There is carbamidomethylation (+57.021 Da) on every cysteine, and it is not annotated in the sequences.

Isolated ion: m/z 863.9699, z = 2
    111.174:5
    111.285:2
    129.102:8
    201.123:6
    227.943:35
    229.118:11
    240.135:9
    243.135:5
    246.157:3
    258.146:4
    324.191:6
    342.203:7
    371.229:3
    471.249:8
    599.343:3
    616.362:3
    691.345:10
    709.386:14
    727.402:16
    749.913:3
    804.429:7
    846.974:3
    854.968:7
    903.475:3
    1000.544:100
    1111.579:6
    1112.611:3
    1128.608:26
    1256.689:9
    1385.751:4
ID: EVLEKQPVLSQTEAR
Confidence in the match: confident, 99%
Calculated mass: 1725.9261 Da | Precursor error: -0.5 ppm | Intensity explained: 82% | Cleavages seen: 9 of 14 | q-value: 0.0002 | Measured neutral mass: 1725.925 Da | Residues the ladder does not order: E1-V2, S10-E13, A14-R15
Identified fragments:
| m/z | ion |
|---|---|
| 201.123 | a(2) |
| 229.118 | b(2) |
| 240.135 | int EK-H2O |
| 243.135 | int LE |
| 246.157 | y(2) |
| 258.146 | int EK |
| 324.191 | b(3)-H2O |
| 342.203 | b(3) |
| 371.229 | int LEK |
| 471.249 | b(4) |
| 599.343 | b(5) |
| 691.345 | y(6) |
| 709.386 | b(6)-H2O |
| 727.402 | b(6) |
| 749.913 | y(13)(2+) |
| 804.429 | y(7) |
| 854.968 | prec-H2O(2+) |
| 903.475 | y(8) |
| 1000.544 | y(9) |
| 1111.579 | y(10)-NH3 |
| 1128.608 | y(10) |
| 1256.689 | y(11) |
| 1385.751 | y(12) |

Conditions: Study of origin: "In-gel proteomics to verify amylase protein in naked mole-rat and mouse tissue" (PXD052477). Organisms in this study: Mus musculus and Heterocephalus glaber. Protein digestion was performed with trypsin. MS2 spectra: HCD, acquired on Orbitrap Exploris 480.